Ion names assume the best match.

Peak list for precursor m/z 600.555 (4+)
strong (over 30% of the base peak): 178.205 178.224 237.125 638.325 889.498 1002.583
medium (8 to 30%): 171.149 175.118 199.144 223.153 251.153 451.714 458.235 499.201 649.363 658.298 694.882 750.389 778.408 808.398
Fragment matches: 175.118 [y1 +R], 649.363 [y5], 778.408 [y6 +E], 458.235 [y7(2+) +H], 638.325 [y11(2+)], 251.153 [b2 +HL], 750.389 [y13-NH3(2+)], 223.153 [a2]
Peptide: HLEC(+57.02)TK(+114.04)QLAAAFHEEFVVR
Confidence in the match: high
Mods: carbamidomethylation on C4 and a diglycine remnant of ubiquitin on K6 | Explained intensity: 31% | Bonds covered: 6 of 18 | From protein: RNA-binding protein FXR1 (FXR1, P51114) | Stretches of unproven order: H1-L2, E3-L8, A9-F12, E15-V18

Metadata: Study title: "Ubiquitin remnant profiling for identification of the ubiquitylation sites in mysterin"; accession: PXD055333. The sample was prepared from Homo sapiens. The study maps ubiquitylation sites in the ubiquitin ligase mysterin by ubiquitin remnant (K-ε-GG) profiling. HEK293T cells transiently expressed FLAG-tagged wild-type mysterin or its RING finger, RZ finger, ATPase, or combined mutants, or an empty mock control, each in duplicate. The sample: strain: HEK293T; material: cells; genotype: mysterin RING finger and RZ finger mutant (H4014N/H4509A) overexpression; extract: K-ε-GG ubiquitin remnant peptide enrichment. Cleavage enzyme: trypsin. The mass spectrometer used was Orbitrap Fusion Lumos, with HCD as the fragmentation method.